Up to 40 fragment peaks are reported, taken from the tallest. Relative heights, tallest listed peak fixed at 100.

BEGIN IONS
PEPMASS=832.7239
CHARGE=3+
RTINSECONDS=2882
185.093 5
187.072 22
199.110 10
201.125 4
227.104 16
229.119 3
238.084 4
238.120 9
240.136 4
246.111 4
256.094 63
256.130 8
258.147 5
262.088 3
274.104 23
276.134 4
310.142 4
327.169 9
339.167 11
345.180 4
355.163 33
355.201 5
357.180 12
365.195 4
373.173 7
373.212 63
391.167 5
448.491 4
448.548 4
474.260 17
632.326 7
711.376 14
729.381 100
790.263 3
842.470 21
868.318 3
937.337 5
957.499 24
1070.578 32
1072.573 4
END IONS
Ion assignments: [(373.212, "y3 +PEK"), (474.260, "y4 +T"), (632.326, "y6 +SA"), (729.381, "y7 +P"), (365.195, "y7^2+"), (842.470, "y8 +I"), (957.499, "y9 +D"), (1070.578, "y10 +L"), (187.072, "b2 +DA"), (274.104, "b3 +S"), (373.173, "b4 +V"), (258.147, "y2-H2O"), (355.201, "y3-H2O"), (229.119, "y4-NH3^2+"), (711.376, "y7-H2O"), (256.094, "b3-H2O"), (355.163, "b4-H2O"), (246.111, "a3"), (345.180, "a4"), (185.093, "internal-PS"), (199.110, "internal-TP"), (227.104, "internal-PE"), (238.120, "internal-PSA-H2O"), (256.130, "internal-PSA"), (262.088, "internal-NM[+15.9949]"), (276.134, "internal-FQ"), (357.180, "internal-PSAT")]
Plausible peptides:
* DASVFQDESNM[+15.9949]SVLDIPSATPEK, probability 90%
Modifications: oxidation on M11
Error: +5.0 ppm
Bonds covered: 10 of 22
Species: Homo sapiens
Measured neutral mass: 2495.150 Da
Order not shown by the fragments: D1-A2, F5-V13, S18-A19, P21-K23

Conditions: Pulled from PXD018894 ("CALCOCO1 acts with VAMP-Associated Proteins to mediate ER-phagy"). Organism of origin: Homo sapiens. Experimental condition: strain: Flp-In T-REx HEK293; material: cell lysate; genotype: stable expression of EGFP-CALCOCO1; treatment: bait: EGFP-CALCOCO1; extract: GFP immunoprecipitate. Proteolysis was carried out with trypsin. Peptides were fragmented with HCD and the spectra were recorded on Q Exactive.